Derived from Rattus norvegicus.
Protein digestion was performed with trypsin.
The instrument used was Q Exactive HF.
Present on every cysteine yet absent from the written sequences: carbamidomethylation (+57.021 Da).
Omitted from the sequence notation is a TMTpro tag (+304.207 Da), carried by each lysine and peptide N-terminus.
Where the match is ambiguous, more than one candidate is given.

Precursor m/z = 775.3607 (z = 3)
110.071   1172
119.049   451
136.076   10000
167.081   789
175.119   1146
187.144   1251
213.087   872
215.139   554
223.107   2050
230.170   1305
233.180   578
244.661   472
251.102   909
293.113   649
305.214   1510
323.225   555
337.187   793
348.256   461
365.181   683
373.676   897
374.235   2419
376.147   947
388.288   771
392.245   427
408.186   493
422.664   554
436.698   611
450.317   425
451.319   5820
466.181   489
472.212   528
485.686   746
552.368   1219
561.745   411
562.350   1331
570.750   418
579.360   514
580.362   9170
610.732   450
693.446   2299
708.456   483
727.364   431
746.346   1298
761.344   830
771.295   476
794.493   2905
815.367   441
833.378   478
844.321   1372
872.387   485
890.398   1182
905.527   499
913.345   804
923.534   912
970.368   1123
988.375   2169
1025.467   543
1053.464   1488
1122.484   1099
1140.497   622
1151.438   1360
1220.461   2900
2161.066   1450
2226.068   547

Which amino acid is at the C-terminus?
Lysine, symbol K.

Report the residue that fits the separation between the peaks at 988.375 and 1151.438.
The residue matching the gap of 163.063 is tyrosine (Y), residue mass 163.063.

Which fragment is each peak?
- 451.319: y1
- 580.362: y2
- 693.446: y3
- 794.493: y4
- 923.534: y5
- 472.212: b1
- 844.321: b4
- 988.375: b6
- 1151.438: b7
- 562.350: y2-H2O
- 905.527: y5-H2O
- 746.346: b4-H3PO4
- 833.378: b5-H3PO4
- 913.345: b5-H2O
- 890.398: b6-H3PO4
- 970.368: b6-H2O
- 1053.464: b7-H3PO4
- 1140.497: b8-H3PO4
- 1220.461: b8-H2O
- 187.144: int(TI-CO)
- 215.139: int(TI)
- 223.107: int(YS-CO)
- 251.102: int(YS)
- 293.113: int(YE)
- 136.076: imm(Y)
- 305.214: whole tag

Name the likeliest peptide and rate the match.
S(+79.97)PCDSGYSYETIEK
Probability: 99%

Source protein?
Microtubule-associated protein 1B (Map1b, P15205), residues 1908 to 1921.